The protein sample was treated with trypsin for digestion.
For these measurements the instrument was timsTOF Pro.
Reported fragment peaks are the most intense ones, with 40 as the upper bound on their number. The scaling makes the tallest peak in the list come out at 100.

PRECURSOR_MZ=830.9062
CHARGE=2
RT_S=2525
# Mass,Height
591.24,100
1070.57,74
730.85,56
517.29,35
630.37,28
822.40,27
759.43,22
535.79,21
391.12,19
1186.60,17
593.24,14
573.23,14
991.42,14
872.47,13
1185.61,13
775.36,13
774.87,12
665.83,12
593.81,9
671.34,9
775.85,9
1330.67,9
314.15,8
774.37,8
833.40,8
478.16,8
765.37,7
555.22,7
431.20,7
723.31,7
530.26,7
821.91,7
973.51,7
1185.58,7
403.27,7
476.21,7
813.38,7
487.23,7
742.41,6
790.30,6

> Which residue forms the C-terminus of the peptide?
Lysine, K.

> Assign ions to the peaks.
* 314.15 = b3-H2O
* 391.12 = internal MGSD
* 476.21 = b5
* 517.29 = y5
* 535.79 = y10^2
* 573.23 = b6-H2O
* 591.24 = b6
* 630.37 = y6
* 730.85 = y14^2
* 765.37 = y15-H2O^2
* 774.37 = y15^2
* 774.87 = y15^2 13C
* 821.91 = precursor-H2O^2
* 822.40 = precursor-NH3^2
* 872.47 = y8
* 973.51 = y9
* 1070.57 = y10
* 1185.61 = y11

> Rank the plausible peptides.
LSMGSDPTNQIDALAK
Estimated probability: 99%

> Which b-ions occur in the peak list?
b5 and b6.